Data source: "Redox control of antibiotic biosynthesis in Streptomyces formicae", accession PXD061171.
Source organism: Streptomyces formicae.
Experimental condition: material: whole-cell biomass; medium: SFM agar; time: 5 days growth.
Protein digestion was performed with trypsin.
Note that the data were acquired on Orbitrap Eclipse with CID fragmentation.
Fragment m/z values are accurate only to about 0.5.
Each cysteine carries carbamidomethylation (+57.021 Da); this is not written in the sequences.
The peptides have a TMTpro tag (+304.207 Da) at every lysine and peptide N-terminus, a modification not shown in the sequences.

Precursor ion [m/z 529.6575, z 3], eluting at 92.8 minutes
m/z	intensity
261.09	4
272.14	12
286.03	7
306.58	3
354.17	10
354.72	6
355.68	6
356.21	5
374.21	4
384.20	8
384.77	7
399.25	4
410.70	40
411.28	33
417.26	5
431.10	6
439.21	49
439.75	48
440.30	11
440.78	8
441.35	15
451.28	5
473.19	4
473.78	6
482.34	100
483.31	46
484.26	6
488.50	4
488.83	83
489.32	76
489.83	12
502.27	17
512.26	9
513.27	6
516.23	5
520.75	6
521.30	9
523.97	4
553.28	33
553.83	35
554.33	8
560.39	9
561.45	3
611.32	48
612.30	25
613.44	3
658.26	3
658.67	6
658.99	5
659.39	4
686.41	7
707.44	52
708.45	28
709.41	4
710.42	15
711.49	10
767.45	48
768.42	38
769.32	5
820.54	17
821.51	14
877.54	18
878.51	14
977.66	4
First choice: LAAFIGVEPLPR (confident, 99%)
Formula: C69[13C]7H124N16[15N]2O18
Calculated mass: 1585.9517 Da
Precursor error: -0.6 ppm
Explained intensity: 55%
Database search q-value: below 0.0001
Taxon: Streptomyces formicae
Precursor neutral mass: 1585.951 Da
What each peak is:
- 272.14: y2
- 482.34: y4
- 611.32: y5
- 710.42: y6
- 355.68: y6^2+
- 767.45: y7
- 384.20: y7^2+
- 489.32: b2
- 560.39: b3
- 707.44: b4
- 820.54: b5
- 877.54: b6
- 439.21: b6^2+
- 488.83: b7^2+
- 553.83: b8^2+
- 561.45: b3 13C
- 612.30: y5 13C
- 708.45: b4 13C